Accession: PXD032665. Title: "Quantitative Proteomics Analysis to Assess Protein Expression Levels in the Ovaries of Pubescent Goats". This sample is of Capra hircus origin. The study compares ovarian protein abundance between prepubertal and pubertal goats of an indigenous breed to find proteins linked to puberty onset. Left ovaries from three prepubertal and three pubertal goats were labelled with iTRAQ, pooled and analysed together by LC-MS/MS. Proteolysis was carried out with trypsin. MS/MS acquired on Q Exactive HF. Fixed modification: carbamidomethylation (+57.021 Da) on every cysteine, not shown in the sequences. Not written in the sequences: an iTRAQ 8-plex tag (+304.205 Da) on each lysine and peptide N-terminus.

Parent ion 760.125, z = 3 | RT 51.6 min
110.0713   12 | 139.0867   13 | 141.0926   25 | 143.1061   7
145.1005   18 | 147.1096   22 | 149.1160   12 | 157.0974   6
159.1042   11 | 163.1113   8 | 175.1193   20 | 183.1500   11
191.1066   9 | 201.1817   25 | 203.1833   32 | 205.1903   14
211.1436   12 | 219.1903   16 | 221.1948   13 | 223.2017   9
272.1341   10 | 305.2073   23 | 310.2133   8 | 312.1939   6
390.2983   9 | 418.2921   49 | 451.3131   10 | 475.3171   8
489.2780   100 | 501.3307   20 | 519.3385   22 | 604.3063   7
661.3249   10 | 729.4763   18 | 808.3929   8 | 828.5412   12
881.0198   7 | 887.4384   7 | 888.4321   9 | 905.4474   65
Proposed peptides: {"LTPLVLKPFGN[Deamidated]SINR": "98%"}
Modifications: deamidation on N11
Chemical formula: C91[13C]14H176N26[15N]2O27
Backbone bonds with an ion: 10 of 14
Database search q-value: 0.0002
Source protein: Delta(14)-sterol reductase LBR (LBR, A0A452EHD6)
Fragment ions:
y_1: 175.1193
internal-PL-CO: 183.1500
internal-PL: 211.1436
y_2-NH3: 272.1341
internal-PLV: 310.2133
internal-TPL: 312.1939
a_1: 390.2983
b_1: 418.2921
y_4: 489.2780
b_2-H2O: 501.3307
b_2: 519.3385
y_5: 604.3063
y_6: 661.3249
b_4: 729.4763
y_7: 808.3929
b_5: 828.5412
y_8-H2O: 887.4384
y_8-NH3: 888.4321
y_8: 905.4474